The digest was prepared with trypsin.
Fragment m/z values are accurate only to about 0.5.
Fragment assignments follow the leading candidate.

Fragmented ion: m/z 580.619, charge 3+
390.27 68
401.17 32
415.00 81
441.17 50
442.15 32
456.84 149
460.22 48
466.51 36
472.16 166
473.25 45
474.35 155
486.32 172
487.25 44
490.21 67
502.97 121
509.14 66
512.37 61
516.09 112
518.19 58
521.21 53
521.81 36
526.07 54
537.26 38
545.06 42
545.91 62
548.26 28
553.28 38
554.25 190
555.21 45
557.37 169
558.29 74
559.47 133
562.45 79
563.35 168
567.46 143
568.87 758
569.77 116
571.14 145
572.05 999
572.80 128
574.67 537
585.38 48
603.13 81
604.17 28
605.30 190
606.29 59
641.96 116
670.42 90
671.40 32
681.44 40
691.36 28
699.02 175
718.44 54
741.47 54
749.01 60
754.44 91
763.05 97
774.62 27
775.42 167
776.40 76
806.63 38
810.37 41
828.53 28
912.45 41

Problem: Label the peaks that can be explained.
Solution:
390.27 y3+
518.19 y4+
605.30 y5+
718.44 y6+
775.42 y7+
912.45 y8+
456.84 y8++
521.21 y9++
641.96 y11++
699.02 y12++
763.05 y13++
571.14 b5+
415.00 b7++
554.25 b5-NH3+
474.35 b8-H2O++
574.67 parent-H2O+++
555.21 b5-NH3+ isotope
606.29 y5+ isotope
776.40 y7+ isotope

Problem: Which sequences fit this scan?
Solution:
* QSQNIQEHGLSQSQR - secure, 99%